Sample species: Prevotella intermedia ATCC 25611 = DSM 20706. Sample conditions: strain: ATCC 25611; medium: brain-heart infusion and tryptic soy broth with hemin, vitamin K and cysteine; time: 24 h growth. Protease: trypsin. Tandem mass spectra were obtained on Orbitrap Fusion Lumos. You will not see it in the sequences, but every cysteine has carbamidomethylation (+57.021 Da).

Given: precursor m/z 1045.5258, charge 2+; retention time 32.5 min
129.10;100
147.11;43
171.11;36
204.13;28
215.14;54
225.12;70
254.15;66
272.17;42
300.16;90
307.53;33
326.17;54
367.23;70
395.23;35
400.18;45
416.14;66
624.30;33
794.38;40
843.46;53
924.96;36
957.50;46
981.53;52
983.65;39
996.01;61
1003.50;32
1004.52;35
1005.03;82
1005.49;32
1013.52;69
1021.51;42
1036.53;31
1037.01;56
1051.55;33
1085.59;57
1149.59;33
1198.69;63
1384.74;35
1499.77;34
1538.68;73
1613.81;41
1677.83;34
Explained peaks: 147.11 is y1 +K, 794.38 is y6, 1021.51 is y8 +NL, 1149.59 is y9 +K, 1677.83 is y14, 300.16 is b3 +ELG, 129.10 is y1-H2O, 843.46 is y7-CH4SO, 957.50 is y8-CH4SO, 1003.50 is y8-H2O, 1384.74 is y12-CH4SO, 1499.77 is y13-CH4SO, 1613.81 is y14-CH4SO, 225.12 is b2-H2O, 395.23 is b4-H2O, 624.30 is b6-H2O, 1051.55 is b10-H2O, 215.14 is a2, 1013.52 is prec-CH4SO++, 1036.53 is prec-H2O++, 1037.01 is prec-NH3++, 400.18 is int(GLND), 416.14 is int(NDAD)
First choice: ELGLNDADIKNLM(+15.99)EENKK - probable, 90%
Modified residues: oxidation on M13 | Elemental formula: C87H148N24O33S | Monoisotopic mass: 2089.0361 Da | Error: +0.4 ppm | Matched intensity: 56% | Backbone bonds with an ion: 6 of 17 | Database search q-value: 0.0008